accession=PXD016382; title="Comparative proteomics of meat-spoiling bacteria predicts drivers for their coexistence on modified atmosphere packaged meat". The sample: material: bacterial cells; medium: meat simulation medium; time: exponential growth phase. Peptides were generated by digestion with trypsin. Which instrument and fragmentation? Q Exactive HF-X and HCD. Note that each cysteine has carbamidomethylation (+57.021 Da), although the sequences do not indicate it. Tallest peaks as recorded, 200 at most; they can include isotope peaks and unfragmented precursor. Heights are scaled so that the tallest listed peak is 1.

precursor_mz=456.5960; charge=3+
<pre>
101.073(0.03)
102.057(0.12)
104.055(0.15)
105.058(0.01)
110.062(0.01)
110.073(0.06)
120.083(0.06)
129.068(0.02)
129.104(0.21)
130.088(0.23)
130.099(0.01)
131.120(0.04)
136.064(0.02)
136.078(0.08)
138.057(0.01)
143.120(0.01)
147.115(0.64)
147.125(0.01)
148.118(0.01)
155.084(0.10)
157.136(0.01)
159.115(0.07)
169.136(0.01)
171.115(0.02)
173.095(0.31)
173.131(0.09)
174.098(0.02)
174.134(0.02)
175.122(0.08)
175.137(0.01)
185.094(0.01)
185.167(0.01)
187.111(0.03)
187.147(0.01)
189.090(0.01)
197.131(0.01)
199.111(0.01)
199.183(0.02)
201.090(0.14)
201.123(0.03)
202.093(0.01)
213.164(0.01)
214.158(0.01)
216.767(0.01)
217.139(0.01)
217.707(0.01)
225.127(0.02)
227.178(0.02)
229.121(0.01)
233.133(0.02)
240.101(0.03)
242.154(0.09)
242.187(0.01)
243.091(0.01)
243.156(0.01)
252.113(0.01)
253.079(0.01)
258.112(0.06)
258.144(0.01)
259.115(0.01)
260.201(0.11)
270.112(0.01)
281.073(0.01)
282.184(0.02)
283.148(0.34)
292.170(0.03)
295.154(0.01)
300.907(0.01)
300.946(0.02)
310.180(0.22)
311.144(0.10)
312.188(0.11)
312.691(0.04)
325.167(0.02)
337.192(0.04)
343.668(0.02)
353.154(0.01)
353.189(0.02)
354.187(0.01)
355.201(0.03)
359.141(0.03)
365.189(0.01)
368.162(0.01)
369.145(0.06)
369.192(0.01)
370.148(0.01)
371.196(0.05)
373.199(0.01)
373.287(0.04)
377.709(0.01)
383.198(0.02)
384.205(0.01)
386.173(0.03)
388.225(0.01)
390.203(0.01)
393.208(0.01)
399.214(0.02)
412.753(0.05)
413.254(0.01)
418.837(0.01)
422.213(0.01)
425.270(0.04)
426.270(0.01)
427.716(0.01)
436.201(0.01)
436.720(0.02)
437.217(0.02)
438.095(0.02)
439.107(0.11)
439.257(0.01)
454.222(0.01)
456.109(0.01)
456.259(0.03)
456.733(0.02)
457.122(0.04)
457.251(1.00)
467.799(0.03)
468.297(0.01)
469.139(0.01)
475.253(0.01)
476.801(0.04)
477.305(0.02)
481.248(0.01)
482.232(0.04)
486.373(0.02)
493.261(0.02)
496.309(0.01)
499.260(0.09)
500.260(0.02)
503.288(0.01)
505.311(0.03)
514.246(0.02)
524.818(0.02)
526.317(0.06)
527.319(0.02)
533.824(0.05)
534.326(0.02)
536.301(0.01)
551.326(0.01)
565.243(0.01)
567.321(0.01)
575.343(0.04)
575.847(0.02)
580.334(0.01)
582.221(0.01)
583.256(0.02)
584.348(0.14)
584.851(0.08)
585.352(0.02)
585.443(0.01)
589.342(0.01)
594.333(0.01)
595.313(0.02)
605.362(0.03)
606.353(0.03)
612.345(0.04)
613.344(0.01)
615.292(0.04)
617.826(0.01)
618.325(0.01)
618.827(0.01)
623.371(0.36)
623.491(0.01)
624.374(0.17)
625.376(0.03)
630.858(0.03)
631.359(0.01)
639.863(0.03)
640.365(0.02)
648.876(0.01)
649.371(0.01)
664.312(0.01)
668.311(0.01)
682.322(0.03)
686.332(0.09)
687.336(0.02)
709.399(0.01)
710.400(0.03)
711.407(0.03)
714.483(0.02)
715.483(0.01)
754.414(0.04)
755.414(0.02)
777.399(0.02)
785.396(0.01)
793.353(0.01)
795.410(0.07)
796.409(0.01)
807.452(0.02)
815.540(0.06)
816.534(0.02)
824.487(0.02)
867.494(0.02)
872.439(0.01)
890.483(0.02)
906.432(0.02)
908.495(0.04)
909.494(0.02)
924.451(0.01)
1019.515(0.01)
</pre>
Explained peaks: 102.057 immonium E, 110.073 immonium H, 129.104 y1-H2O, 130.088 y1-NH3, 147.115 y1, 148.118 y1 M+1, 173.095 a2, 174.098 a2 M+1, 187.147 y3 2+, 201.090 b2, 202.093 b2 M+1, 252.113 int. GGH, 260.201 y2, 368.162 int. HTE, 373.287 y3, 467.799 y8-H2O 2+, 468.297 y8-H2O 2+ M+1, 476.801 y8 2+, 477.305 y8 2+ M+1, 486.373 y4, 496.309 y9-H2O 2+, 505.311 y9 2+, 524.818 y10-H2O 2+, 533.824 y10 2+, 534.326 y10 2+ M+1, 575.343 y11-H2O 2+, 575.847 y11-H2O 2+ M+1, 584.348 y11 2+, 584.851 y11 2+ M+1, 585.352 y11 2+ M+2, 585.443 y5, 639.863 y12-H2O 2+, 640.365 y12-H2O 2+ M+1, 648.876 y12 2+, 649.371 y12 2+ M+1, 714.483 y6, 715.483 y6 M+1, 815.540 y7
Best candidate: AETGGHTEVLLLK
How sure: confident, 99%
Modified residues: none; Theoretical neutral mass: 1366.7456 Da; Explained intensity: 31%; Bonds covered: 12 of 12; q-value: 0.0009; Measured neutral mass: 1366.766 Da
Probable co-eluting peptide: IQEQLMPTIHR/3 at m/z 455.92, with 175.122 y1, 242.154 b2, 371.196 b3, 425.270 y3, 499.260 b4, 526.317 y4, 612.345 b5, 623.371 y5, 754.414 y6, 867.494 y7